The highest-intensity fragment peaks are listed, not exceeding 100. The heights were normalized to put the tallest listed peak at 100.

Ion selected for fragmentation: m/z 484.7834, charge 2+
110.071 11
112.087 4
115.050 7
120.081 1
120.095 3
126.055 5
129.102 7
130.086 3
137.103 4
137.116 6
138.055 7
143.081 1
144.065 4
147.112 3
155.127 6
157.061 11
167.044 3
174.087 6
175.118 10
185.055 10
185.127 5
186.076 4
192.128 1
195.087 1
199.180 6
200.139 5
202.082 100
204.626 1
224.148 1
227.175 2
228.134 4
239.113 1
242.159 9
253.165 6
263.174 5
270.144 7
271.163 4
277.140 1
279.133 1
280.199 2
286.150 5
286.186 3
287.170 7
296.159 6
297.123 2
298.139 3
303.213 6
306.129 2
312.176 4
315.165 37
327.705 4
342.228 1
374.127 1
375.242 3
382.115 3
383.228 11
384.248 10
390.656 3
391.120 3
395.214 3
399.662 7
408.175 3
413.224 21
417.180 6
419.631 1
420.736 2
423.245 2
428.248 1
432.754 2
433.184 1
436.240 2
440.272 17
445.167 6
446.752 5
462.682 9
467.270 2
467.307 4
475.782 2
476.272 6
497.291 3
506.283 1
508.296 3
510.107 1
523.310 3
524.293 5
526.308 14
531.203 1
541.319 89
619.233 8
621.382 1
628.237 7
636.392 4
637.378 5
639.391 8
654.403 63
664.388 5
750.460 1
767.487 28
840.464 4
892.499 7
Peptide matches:
- SNLITHRK, probability 90%
Modified residues: none
Explained intensity: 63%
Bonds covered: 6 of 7
Order not shown by the fragments: S1-N2
Peak assignments:
110.071: imm(H)
112.087: imm(R-17)
129.102: y1-18
130.086: y1-17
147.112: y1
174.087: a2
185.055: b2-17
199.180: internal LI-28
200.139: internal NL-28
202.082: b2
227.175: internal LI
228.134: internal NL
239.113: internal TH
271.163: y4^2
286.186: y2-17
287.170: a3
298.139: b3-17
303.213: y2
315.165: b3
327.705: y5^2
375.242: y6-18^2
384.248: y6^2
395.214: internal THR
423.245: y3-17
428.248: b4
432.754: y7-17^2
440.272: y3
475.782: parent-18^2
476.272: parent-17^2
508.296: internal ITHR
523.310: y4-18
524.293: y4-17
541.319: y4
636.392: y5-18
637.378: y5-17
654.403: y5
750.460: y6-17
767.487: y6

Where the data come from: The analysed material came from Homo sapiens. Sample details: strain: HEK293; material: cells; extract: total proteome; method: SILAC labelling; fraction: 02. The protease here was trypsin. Fragmented using HCD.